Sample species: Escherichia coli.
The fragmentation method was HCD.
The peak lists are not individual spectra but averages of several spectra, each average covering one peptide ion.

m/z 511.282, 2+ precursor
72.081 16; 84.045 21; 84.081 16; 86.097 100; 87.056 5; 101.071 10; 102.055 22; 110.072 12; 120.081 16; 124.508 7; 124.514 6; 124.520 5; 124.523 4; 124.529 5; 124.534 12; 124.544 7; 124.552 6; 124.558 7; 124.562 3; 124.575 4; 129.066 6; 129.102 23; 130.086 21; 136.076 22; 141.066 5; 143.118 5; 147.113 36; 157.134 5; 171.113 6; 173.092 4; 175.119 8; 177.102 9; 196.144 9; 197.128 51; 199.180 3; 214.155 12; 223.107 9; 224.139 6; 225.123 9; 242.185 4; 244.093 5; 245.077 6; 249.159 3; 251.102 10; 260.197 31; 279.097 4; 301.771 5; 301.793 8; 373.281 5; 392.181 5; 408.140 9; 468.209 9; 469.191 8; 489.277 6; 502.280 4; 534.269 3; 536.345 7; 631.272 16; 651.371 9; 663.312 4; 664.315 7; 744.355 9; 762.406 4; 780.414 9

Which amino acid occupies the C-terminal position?
Lysine (K)

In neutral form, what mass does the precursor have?
With 1.00728 as the proton mass, (m/z − 1.00728) × 2 = 1020.549 Da.

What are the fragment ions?
147.113 y1 | 260.197 y2 | 373.281 y3 | 536.345 y4 | 651.371 y5 | 780.414 y6 | 129.102 y1-H2O | 130.086 y1-NH3 | 242.185 y2-H2O | 762.406 y6-H2O | 224.139 b2-H2O | 225.123 b2-NH3 | 468.209 b4-H2O | 469.191 b4-NH3 | 631.272 b5-H2O | 744.355 b6-H2O | 101.071 a1 | 214.155 a2 | 502.280 p-H2O++ | 245.077 internal ED | 251.102 internal DY-CO | 279.097 internal DY | 392.181 internal DYI | 408.140 internal EDY | 84.045 imm. E-H2O | 84.081 imm. K-NH3 | 86.097 imm. L/I | 102.055 imm. E | 136.076 imm. Y

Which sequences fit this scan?
QLEDYILK
Estimated confidence: firm